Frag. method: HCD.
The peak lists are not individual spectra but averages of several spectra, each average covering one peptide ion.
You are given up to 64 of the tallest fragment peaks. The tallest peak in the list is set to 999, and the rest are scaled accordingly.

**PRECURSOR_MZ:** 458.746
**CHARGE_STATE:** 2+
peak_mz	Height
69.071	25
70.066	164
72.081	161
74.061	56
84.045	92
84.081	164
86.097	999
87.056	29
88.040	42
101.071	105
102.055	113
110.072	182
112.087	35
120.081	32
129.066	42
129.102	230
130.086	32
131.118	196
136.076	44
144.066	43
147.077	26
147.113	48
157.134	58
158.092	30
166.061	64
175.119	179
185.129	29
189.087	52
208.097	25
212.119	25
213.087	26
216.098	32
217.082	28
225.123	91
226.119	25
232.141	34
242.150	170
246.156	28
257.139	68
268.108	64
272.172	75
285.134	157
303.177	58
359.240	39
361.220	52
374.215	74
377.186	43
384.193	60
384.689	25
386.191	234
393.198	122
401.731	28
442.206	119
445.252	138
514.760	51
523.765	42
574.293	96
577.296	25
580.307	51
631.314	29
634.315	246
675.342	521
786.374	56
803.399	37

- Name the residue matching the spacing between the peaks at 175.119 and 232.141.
  Delta = 57.022; match: glycine (G) (residue mass 57.021).

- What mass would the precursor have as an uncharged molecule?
  The value is 915.477 Da, the product of (m/z − 1.00728) and 2.

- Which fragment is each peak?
  immonium L/I	86.097
y7	675.342
y1	175.119
b2	242.150
y5	445.252
y8-H2O(2+)	393.198
immonium E	102.055
immonium Q	101.071
y6	574.293
immonium E-H2O	84.045
b2-NH3	225.123
y4	374.215
y3	303.177
y8-NH3	786.374
immonium T	74.061
int AG	129.066
y8	803.399
immonium R-NH3	112.087
y2	232.141
y1-NH3	158.092

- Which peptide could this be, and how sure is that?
  IQTEAAAGR
Est. probability: 0.99
Alternatives: none

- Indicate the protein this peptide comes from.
  Protein YnjB (ynjB, P76223), residues 80 to 88.